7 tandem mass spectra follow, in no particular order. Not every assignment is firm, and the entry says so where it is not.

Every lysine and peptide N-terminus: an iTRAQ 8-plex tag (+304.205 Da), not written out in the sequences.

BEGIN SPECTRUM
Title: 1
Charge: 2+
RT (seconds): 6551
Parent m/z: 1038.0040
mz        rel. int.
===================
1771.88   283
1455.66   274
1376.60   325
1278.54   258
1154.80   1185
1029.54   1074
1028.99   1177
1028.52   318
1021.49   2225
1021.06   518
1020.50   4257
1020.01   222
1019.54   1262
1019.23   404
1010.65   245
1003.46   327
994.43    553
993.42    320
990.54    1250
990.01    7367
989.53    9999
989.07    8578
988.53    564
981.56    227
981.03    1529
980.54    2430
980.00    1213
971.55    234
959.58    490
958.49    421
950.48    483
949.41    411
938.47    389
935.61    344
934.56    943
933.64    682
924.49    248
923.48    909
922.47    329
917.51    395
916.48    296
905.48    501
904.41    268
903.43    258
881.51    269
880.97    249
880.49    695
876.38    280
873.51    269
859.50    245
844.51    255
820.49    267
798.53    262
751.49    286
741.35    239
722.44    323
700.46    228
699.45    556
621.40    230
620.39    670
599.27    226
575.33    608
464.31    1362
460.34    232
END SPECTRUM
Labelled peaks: 620.39 b3 | 621.40 b3+i | 699.45 y3 | 700.46 y3+i | 751.49 b4 | 798.53 y4 | 880.49 b5 | 949.41 b6-H3PO4 | 989.07 p-H3PO4^2 | 1010.65 y6-H2O | 1019.54 a6 | 1028.52 y6 | 1028.99 p-H2O^2 | 1278.54 b9-H3PO4 | 1376.60 b9 | 1455.66 y9
Rank 1: TVDMES[Phospho]TEVFTK
Match confidence: low, 55%
Precursor neutral mass: 2073.993 Da

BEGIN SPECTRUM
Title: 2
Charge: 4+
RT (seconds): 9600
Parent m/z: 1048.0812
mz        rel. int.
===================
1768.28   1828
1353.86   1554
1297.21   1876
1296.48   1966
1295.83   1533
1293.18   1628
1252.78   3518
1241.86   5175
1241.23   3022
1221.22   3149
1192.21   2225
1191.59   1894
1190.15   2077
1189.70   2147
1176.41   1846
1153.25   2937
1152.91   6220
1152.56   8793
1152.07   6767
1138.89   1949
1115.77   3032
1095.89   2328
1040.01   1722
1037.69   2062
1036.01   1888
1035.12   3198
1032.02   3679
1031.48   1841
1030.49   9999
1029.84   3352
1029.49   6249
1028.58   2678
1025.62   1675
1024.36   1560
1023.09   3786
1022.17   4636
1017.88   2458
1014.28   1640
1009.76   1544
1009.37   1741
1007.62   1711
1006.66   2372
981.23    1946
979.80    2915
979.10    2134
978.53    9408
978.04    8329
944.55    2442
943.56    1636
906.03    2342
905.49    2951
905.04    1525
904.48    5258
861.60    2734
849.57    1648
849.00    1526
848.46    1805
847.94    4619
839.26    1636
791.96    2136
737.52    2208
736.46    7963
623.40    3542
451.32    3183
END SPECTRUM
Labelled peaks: 451.32 y1 | 623.40 y3 | 736.46 y4 | 737.52 y4+i | 847.94 b14^2 | 861.60 b6 | 904.48 b15^2 or y15^2 | 978.53 b16^2 | 1006.66 y7 | 1007.62 y7+i | 1176.41 y31^3 | 1191.59 y20^2 | 1252.78 y9 | 1295.83 y22-H2O^2
Rank 1: GITSVVPSHQATVLLFEPSN[Deamidated]GTLLAVMDGNVITAK
Match confidence: very low, 35%
Other candidates: GITSVVPSHQ[Deamidated]ATVLLFEPSNGTLLAVMDGNVITAK - very low, 35%; GITSVVPSHQATVLLFEPSNGTLLAVMDGNVITAK isolated at M+1 - very low, 10%
Precursor neutral mass: 4188.296 Da

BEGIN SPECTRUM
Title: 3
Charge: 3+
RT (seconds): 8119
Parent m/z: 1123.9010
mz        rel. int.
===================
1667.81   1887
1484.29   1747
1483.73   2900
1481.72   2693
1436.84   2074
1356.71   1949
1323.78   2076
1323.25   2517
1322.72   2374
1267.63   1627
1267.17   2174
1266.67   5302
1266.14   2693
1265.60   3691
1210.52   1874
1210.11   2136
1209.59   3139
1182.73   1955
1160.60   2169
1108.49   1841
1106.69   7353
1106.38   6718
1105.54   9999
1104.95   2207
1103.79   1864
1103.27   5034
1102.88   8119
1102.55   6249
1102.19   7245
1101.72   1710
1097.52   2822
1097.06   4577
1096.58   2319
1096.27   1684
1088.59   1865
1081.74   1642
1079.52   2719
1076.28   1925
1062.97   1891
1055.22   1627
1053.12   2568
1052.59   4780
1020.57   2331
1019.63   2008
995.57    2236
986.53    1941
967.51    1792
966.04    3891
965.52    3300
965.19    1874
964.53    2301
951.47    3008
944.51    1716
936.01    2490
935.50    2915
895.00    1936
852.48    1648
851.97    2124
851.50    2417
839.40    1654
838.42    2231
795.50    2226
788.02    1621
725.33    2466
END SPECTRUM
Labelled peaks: 725.33 y6 | 795.50 b4 | 838.42 y7 | 851.50 b12^2 | 895.00 b13^2 | 935.50 b14-H2O^2 | 944.51 b14^2 | 951.47 y8 | 995.57 b6 | 1052.59 b16^2 | 1102.88 b17^2 | 1209.59 b19^2 | 1265.60 y11 | 1266.67 b20^2 | 1322.72 b21^2 | 1436.84 b10 | 1481.72 y13 | 1667.81 y15
Rank 1: VLYDAEISQIHQSVTDTNVILSM[Oxidation]DNSR isolated at M+1
Match confidence: moderate, 75%
Other candidates: VLYDAEISQIHQ[Deamidated]SVTDTNVILSM[Oxidation]DNSR - very low, 10%
Either deamidation, or the instrument picked a heavier isotope.
Precursor neutral mass: 3368.681 Da (M+1 peak)

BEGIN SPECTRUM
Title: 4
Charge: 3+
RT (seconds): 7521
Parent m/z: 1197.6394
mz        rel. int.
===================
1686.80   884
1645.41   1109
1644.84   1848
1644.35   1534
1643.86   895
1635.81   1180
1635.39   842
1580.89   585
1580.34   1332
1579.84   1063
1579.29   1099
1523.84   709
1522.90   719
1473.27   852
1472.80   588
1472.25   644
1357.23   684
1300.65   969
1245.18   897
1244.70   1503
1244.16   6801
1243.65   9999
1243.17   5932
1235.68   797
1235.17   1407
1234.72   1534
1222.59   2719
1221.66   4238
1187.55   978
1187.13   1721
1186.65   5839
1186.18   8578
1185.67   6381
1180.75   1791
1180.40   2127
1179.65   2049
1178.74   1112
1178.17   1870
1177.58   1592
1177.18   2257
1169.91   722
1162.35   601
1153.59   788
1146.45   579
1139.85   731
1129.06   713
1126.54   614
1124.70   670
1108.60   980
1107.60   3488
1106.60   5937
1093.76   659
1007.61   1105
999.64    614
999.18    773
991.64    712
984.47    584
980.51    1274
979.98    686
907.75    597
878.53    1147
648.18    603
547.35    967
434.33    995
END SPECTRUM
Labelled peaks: 434.33 b1 | 547.35 b2 | 878.53 b5 | 991.64 b6 | 1007.61 y14^2 | 1106.60 b7 | 1107.60 b7+i | 1129.06 y16^2 | 1139.85 b24^3 | 1185.67 y17^2 | 1221.66 b8 | 1222.59 b8+i | 1243.65 y18^2 | 1300.65 y19^2 | 1357.23 y20^2 | 1472.25 y22^2 | 1522.90 y23^2 | 1579.29 y24^2
Rank 1: ELTTEIDN[Deamidated]NIEQISSYKSEITELRR
Match confidence: very low, 35%
Precursor neutral mass: 3589.896 Da

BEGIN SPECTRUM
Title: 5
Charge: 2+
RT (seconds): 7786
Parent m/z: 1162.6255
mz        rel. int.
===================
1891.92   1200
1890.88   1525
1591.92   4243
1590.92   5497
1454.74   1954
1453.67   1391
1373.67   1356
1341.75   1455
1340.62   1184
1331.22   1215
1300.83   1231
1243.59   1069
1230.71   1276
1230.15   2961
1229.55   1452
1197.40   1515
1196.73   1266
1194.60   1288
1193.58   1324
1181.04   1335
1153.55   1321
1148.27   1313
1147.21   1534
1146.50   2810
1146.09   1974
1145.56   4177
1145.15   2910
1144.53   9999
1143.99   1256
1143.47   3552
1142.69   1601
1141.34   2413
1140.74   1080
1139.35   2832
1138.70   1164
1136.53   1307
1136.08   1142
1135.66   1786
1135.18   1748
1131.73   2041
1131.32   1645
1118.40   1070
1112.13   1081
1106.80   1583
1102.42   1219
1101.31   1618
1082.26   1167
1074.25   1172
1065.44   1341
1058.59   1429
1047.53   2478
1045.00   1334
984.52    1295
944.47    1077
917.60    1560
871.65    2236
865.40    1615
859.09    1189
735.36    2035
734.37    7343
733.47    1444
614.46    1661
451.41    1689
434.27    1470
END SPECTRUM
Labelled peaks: 434.27 b1 | 451.41 y1 | 614.46 y2 | 734.37 b5 | 735.36 b5+i | 865.40 b6 | 871.65 y5 | 984.52 y6 | 1047.53 b8-H2O | 1065.44 b8 | 1131.73 y7 | 1153.55 p-H2O^2 | 1193.58 b9 | 1340.62 b10 | 1453.67 b11 | 1590.92 y11 | 1591.92 y11+i
Rank 1: EAGGN[Deamidated]MSIQFLGTVYK
Match confidence: high, 95%
Formula: C90[13C]14H166N24[15N]2O31S; Explained intensity: 32%; Precursor neutral mass: 2323.236 Da; Order taken from the database: A2-N5, S7-I8, G12-V14

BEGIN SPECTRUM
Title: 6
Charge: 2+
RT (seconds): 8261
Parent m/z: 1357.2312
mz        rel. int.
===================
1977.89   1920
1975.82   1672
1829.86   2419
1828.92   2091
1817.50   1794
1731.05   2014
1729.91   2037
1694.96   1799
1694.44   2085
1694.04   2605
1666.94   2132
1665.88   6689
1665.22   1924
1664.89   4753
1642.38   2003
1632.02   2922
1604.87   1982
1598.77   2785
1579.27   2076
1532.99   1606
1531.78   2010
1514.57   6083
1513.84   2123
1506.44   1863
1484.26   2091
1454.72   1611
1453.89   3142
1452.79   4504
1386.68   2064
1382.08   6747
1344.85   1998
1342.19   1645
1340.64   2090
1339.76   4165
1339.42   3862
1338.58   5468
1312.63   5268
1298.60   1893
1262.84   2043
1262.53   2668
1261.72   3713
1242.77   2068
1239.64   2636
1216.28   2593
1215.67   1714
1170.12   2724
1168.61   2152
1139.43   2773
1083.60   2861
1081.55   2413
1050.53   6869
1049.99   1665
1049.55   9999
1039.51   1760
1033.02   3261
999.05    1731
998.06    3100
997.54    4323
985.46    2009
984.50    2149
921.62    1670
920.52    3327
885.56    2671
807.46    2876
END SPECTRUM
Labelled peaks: 807.46 b5 | 885.56 y5 | 920.52 b6 | 921.62 b6+i | 984.50 y6 | 1049.55 b7 | 1083.60 y7 | 1239.64 y9 | 1261.72 b9 | 1262.53 b9+i | 1338.58 y10 | 1339.42 y10+i | 1452.79 y11 | 1453.89 y11+i | 1513.84 b12-H2O | 1531.78 b12 | 1664.89 y13 | 1729.91 b14 | 1731.05 b14+i | 1828.92 b15 | 1829.86 b15+i
Rank 1: GMSLNLEPDNVGVVVFGN[Deamidated]DK
Match confidence: high, 85%
Formula: C105[13C]14H193N29[15N]2O38S; Explained intensity: 37%; Precursor neutral mass: 2712.448 Da; Order taken from the database: G1-N5, P8-D9, F16-K20

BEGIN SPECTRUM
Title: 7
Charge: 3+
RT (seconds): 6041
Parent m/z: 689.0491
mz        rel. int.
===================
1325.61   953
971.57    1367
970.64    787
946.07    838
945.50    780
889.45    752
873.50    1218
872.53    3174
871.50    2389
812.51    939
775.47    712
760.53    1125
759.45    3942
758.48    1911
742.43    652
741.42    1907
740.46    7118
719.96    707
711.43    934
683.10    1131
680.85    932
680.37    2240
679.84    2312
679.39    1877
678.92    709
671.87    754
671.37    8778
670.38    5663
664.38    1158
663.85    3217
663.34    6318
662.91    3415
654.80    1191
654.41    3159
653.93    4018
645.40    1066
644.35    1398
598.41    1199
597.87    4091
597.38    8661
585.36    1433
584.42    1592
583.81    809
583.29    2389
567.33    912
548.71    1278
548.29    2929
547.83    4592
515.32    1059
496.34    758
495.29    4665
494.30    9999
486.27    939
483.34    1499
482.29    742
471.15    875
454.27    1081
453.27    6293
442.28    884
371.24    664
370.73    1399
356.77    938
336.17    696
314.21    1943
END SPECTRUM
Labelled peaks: 314.21 b3^2 | 370.73 b4^2 | 442.28 b1 | 483.34 b6^2 | 486.27 y8^2 | 515.32 y4 | 547.83 b7^2 | 597.38 b8^2 | 644.35 y5 | 653.93 b9^2 | 663.34 y11^2 | 683.10 p-H2O^3 | 719.96 y12^2 | 740.46 b4 | 741.42 b4+i | 759.45 y6 | 760.53 y6+i | 812.51 y14^2 | 872.53 y7 | 873.50 y7+i | 889.45 b13^2 | 946.07 b14^2 | 971.57 y8 | 1325.61 y11
Rank 1: HQGLPQEVLN[Deamidated]ENLLR
Match confidence: high, 95%
Formula: C83[13C]7H149N26[15N]O28; Explained intensity: 40%; Precursor neutral mass: 2064.125 Da; Order taken from the database: Q2-G3, P5-Q6, N12-L13

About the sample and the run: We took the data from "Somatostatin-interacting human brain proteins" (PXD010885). The sample was taken from Homo sapiens. Affinity capture interactome study identifying human brain proteins that bind somatostatin. Biotinylated SST28, SST14 and a truncated control peptide (SST14Δ7–10) were used as baits on streptavidin beads with frontal lobe extracts from three non-dementia brains; eluates were iTRAQ 8-plex labelled and pooled for relative quantitation. Experimental condition: material: brain frontal lobe extract; clinical group: non-dementia postmortem; extract: streptavidin affinity capture eluate with biotinylated somatostatin peptide baits; mixed baits: SST28, SST14, SST14Δ7–10 control. Digested with trypsin. How were the spectra acquired? On Orbitrap Fusion ETD, using CID. The fragment scans are low resolution (about ±0.5 m/z).